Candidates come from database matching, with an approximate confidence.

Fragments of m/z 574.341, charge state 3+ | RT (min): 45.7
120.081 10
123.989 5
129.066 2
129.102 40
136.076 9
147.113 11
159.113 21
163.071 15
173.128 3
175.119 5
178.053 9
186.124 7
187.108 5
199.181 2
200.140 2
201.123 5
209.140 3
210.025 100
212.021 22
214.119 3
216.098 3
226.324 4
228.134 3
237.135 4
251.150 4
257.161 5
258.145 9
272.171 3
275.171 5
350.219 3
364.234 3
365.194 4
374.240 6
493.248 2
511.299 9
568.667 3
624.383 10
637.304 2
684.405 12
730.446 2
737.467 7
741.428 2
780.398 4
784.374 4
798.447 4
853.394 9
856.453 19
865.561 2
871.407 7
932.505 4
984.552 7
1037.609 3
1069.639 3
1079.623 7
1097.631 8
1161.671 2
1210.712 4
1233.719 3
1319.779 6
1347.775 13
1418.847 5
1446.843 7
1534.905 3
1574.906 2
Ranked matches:
  SVIRLDGDKLIHVQK (almost certain)
Calculated mass: 1719.9996 Da; Explained intensity: 48%; Source protein: Fatty acid-binding protein, brain (Fabp7, P55051); Species: Rattus norvegicus; Measured neutral mass: 1720.001 Da
Peak assignments: 147.113 y1; 275.171 y2; 374.240 y3; 511.299 y4; 624.383 y5; 737.467 y6; 865.561 y7; 1037.609 y9; 1534.905 y13; 187.108 b2; 684.405 b6; 741.428 b7; 856.453 b8; 984.552 b9; 1097.631 b10; 1210.712 b11; 1347.775 b12; 1446.843 b13; 1574.906 b14; 129.102 y1-H2O; 257.161 y2-H2O; 258.145 y2-NH3; 1079.623 b10-H2O; 159.113 a2; 1069.639 a10; 1319.779 a12; 1418.847 a13; 568.667 precursor-NH3^3; 350.219 int. IHV; 364.234 int. LIH; 365.194 int. HVQ

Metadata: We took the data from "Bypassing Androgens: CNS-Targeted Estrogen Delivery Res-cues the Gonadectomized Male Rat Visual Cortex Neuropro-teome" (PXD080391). Derived from Rattus norvegicus. The study asks how androgen deprivation by orchiectomy changes the visual cortex proteome of male Brown Norway rats. It also tests whether brain-targeted estradiol delivery from DHED prodrug eye drops reverses these changes. The discovery comparison is intact (naive) versus orchiectomized rats, n=5 each; a second set compares orchiectomized rats given DHED or vehicle eye drops for 21 days. Sample details: strain: Brown Norway; material: visual cortex. Enzyme used for proteolysis: trypsin. Data were collected on Orbitrap Exploris 480.